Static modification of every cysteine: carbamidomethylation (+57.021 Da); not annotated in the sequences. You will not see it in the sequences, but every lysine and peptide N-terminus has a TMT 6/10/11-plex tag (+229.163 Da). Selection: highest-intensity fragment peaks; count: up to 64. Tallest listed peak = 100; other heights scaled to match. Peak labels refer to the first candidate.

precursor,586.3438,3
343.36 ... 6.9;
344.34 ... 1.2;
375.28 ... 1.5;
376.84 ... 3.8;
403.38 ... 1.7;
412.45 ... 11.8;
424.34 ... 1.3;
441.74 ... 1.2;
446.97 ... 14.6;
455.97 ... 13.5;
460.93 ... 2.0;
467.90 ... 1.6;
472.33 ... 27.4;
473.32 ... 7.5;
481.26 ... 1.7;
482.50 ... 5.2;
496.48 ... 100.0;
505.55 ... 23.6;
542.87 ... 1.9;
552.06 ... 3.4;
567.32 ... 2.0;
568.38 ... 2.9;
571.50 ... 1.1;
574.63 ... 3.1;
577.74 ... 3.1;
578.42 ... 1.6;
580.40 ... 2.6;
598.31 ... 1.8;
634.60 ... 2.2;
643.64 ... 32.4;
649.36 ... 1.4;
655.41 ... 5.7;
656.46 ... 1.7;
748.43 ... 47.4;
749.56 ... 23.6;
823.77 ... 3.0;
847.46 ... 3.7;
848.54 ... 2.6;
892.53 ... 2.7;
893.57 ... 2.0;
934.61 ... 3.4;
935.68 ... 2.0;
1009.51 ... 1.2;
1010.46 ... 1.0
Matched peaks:
472.33 y4
748.43 y6
847.46 y7
934.61 y8
552.06 y10²⁺
343.36 b1
655.41 b5
455.97 b8²⁺
505.55 b9²⁺
643.64 b11²⁺
568.38 y5-NH3
892.53 b8-H2O
446.97 b8-H2O²⁺
496.48 b9-H2O²⁺
634.60 b11-H2O²⁺
412.45 b7²⁺ or a2
473.32 y4 M+1
656.46 b5 M+1
749.56 y6 M+1
848.54 y7 M+1
893.57 b8-H2O M+1
935.68 y8 M+1
Sequence: IPSAGPASVYLPSLR (99%)
Modified residues: only the fixed ones
Elemental formula: C78[13C]4H134N19[15N]O22
Backbone bonds with an ion: 6 of 14
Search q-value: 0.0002
Precursor neutral mass: 1756.010 Da
Order taken from the database: P2-G5, P6-A7, Y10-L11, P12-R15

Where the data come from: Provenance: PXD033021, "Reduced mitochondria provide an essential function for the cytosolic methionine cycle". The analysed material came from Paratrimastix pyriformis. Differential centrifugation fractions (9 pellets plus cytosol); SP3 trypsin digestion; TMT10plex labelling; pooled and high-pH reversed-phase fractionated into 8 fractions; nanoLC on 50 cm EASY-Spray column, Orbitrap Fusion SPS-MS3. Digestion of the proteins employed trypsin. The fragmentation method was CID, and the measurements were made on Orbitrap Fusion. The fragment scans are low resolution (about ±0.5 m/z).